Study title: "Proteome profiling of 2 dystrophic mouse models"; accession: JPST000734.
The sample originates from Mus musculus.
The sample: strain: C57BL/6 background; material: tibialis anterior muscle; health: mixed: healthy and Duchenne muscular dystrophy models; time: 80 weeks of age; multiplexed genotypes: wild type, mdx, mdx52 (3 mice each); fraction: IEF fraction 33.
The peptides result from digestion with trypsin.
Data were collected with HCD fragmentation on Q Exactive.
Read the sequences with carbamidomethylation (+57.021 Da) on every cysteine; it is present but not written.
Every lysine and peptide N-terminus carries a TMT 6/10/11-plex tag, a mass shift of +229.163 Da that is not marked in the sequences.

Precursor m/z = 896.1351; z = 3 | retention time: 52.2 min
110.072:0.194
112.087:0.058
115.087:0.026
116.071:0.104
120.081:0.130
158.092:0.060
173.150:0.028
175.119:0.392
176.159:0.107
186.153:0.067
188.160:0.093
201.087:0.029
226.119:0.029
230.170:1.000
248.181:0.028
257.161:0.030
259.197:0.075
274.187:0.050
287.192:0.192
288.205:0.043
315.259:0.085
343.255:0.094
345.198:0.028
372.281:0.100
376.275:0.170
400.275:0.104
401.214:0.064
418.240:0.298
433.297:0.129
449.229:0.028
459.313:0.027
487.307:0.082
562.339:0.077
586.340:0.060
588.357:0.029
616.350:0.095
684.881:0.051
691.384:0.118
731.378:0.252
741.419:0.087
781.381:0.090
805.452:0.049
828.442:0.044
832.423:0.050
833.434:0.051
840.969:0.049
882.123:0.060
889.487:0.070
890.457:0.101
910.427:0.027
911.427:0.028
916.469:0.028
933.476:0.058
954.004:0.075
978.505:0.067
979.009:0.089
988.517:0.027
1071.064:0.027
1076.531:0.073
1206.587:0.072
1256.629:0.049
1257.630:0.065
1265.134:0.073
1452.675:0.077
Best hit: GLSEDTTE[Methyl]ETLKESFEGSVR
Reliability: 85%
Alternatives: GLSEDTTEE[Methyl]TLKESFEGSVR (prob. 5%)
Too few site-determining ions to place the modification firmly.
Mods: methylation on E8 | Chemical formula: C109[13C]8H190N26[15N]2O43 | Theoretical neutral mass: 2685.3751 Da | Explained intensity: 62% | Bonds covered: 14 of 19 | From protein: Nucleolin (Ncl, P09405) | Species: Mus musculus | Precursor neutral mass: 2685.383 Da
Explained peaks for the leading candidate:
110.072:0.194 unassigned
112.087:0.058 R-NH3 immonium
115.087:0.026 unassigned
116.071:0.104 unassigned
120.081:0.130 F immonium
158.092:0.060 y1-NH3+
173.150:0.028 unassigned
175.119:0.392 y1+
176.159:0.107 unassigned
186.153:0.067 unassigned
188.160:0.093 unassigned
201.087:0.029 unassigned
226.119:0.029 unassigned
230.170:1.000 cleaved tag
248.181:0.028 unassigned
257.161:0.030 y2-NH3+
259.197:0.075 a1+
274.187:0.050 y2+
287.192:0.192 b1+
288.205:0.043 unassigned
315.259:0.085 unassigned
343.255:0.094 unassigned
345.198:0.028 unassigned
372.281:0.100 a2+
376.275:0.170 unassigned
400.275:0.104 b2+
401.214:0.064 y4-NH3+
418.240:0.298 y4+
433.297:0.129 unassigned
449.229:0.028 unassigned
459.313:0.027 a3+
487.307:0.082 b3+
562.339:0.077 unassigned
586.340:0.060 unassigned
588.357:0.029 a4+
616.350:0.095 b4+
684.881:0.051 unassigned
691.384:0.118 unassigned
731.378:0.252 b5+
741.419:0.087 y11++
781.381:0.090 y7+
805.452:0.049 unassigned
828.442:0.044 unassigned
832.423:0.050 b6+
833.434:0.051 unassigned
840.969:0.049 unassigned
882.123:0.060 unassigned
889.487:0.070 unassigned
890.457:0.101 parent-NH3+++
910.427:0.027 y8+
911.427:0.028 y8+ 13C
916.469:0.028 unassigned
933.476:0.058 b7+
954.004:0.075 unassigned
978.505:0.067 y15++
979.009:0.089 y15++ 13C
988.517:0.027 b14-NH3++
1071.064:0.027 unassigned
1076.531:0.073 b8+
1206.587:0.072 unassigned
1256.629:0.049 b19++
1257.630:0.065 unassigned
1265.134:0.073 unassigned
1452.675:0.077 unassigned